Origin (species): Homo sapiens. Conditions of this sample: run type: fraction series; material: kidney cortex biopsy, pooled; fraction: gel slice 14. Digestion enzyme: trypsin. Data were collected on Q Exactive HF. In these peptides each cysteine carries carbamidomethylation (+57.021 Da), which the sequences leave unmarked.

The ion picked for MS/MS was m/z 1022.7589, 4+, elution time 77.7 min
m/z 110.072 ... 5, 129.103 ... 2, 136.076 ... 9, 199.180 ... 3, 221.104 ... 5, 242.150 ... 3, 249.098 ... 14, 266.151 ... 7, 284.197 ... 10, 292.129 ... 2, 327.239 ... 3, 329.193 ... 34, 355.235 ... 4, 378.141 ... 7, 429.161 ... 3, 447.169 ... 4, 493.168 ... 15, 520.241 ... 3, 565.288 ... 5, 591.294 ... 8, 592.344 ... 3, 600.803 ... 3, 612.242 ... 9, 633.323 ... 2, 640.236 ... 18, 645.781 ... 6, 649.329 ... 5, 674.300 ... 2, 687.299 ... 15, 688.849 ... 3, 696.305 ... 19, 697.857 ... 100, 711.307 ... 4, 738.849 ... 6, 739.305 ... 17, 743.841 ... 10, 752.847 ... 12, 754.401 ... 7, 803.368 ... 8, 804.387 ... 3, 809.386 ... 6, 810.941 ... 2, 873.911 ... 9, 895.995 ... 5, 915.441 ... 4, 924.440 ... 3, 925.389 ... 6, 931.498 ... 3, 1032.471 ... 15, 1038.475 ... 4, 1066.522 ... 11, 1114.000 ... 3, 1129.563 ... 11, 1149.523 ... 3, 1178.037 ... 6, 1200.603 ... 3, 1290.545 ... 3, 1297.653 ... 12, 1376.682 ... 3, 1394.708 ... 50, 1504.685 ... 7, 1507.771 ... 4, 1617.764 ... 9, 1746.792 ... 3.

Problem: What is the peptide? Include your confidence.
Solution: [Gln->pyro-Glu]-QHEDFVWLHDTLIETTDYAGLIIPPAPTKPDFDGPR
Match confidence: 99%

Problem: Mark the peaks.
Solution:
329.193 → y3
591.294 → y5
803.368 → y7
1129.563 → y10
565.288 → y10(2+)
1200.603 → y11
600.803 → y11(2+)
1297.653 → y12
649.329 → y12(2+)
1394.708 → y13
697.857 → y13(2+)
754.401 → y14(2+)
810.941 → y15(2+)
895.995 → y17(2+)
249.098 → b2
378.141 → b3
493.168 → b4
640.236 → b5
739.305 → b6
925.389 → b7
1038.475 → b8
1290.545 → b10
645.781 → b10(2+)
696.305 → b11(2+)
1504.685 → b12
752.847 → b12(2+)
1617.764 → b13
809.386 → b13(2+)
873.911 → b14(2+)
924.440 → b15(2+)
1032.471 → b17(2+)
1114.000 → b18(2+)
1149.523 → b19(2+)
1178.037 → b20(2+)
688.849 → y13-H2O(2+)
687.299 → b11-H2O(2+)
743.841 → b12-H2O(2+)
221.104 → a2
612.242 → a5
711.307 → a6
242.150 → AGL internal
266.151 → PPA internal
284.197 → GLI internal
292.129 → YAG internal
355.235 → AGLI internal
447.169 → ETTD internal
592.344 → PPAPTK internal
110.072 → immonium H
136.076 → immonium Y

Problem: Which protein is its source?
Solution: Sorting nexin-5 (SNX5, Q9Y5X3), residues 68 to 103.

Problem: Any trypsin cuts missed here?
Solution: None present.

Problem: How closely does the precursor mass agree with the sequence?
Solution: Using the theoretical m/z of 1022.7574, one obtains an error of +1.5 ppm.

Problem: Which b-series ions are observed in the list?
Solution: b2, b3, b4, b5, b6, b7, b8, b10, b11, b12, b13, b14, b15, b17, b18, b19 and b20.